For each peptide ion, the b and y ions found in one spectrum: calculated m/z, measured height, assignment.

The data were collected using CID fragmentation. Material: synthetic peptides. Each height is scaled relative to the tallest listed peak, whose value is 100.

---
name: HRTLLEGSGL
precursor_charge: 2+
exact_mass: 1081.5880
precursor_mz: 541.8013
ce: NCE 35
mz_array: [189.12,276.16,294.17,311.20,333.18,375.72,395.21,404.23,447.74,462.22,476.25,508.30,575.30,621.38,750.43,789.44,807.45,894.48,945.54,951.50]
intensity_array: [11,6,20,4,11,22,8,22,81,25,100,22,11,54,60,10,19,10,8,8]
ion: ["y2","y3","b2","b5++","y4","b6++","b3","b7++","b8++","y5","b9++","b4","y6","b5","b6","y8","b7","b8","y9","b9"]

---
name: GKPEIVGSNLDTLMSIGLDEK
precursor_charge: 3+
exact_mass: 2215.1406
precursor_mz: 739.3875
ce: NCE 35
mz_array: [276.16,312.69,341.20,391.18,412.22,446.73,498.28,503.27,504.27,525.30,553.79,555.79,561.29,606.32,611.31,624.37,662.86,667.85,674.37,681.39,724.87,728.38,761.40,768.43,771.90,796.90,828.44,846.43,856.95,882.47,892.44,902.97,913.49,967.49,971.00,995.55,1005.53,1016.02,1035.52,1106.58,1110.58,1211.63,1221.60,1324.71]
intensity_array: [8,1,2,22,2,4,4,5,25,13,5,15,100,16,3,11,38,3,38,6,4,26,84,4,16,5,32,7,19,6,100,1,23,1,23,8,15,8,12,10,6,4,9,3]
ion: ["y2","b6++","b7++","y3","b4","y8++","b10++","y9++","y4","b5","y10++","b11++","y5","b12++","y11++","b6","b13++","y12++","y6","b7","y13++","b14++","y7","b8","b15++","y15++","b16++","y16++","b17++","b9","y8","y17++","b18++","y18++","b19++","b10","y9","y19++","b20++","y10","b11","b12","y11","b13"]

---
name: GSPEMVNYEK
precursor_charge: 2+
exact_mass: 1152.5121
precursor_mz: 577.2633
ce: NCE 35
mz_array: [502.20,505.24,548.75,553.26,601.27,652.33,783.37,1007.41,1009.47]
intensity_array: [2,100,2,5,4,3,3,1,2]
ion: ["b5","y8++","y9++","y4","b6","y5","y6","b9","y8"]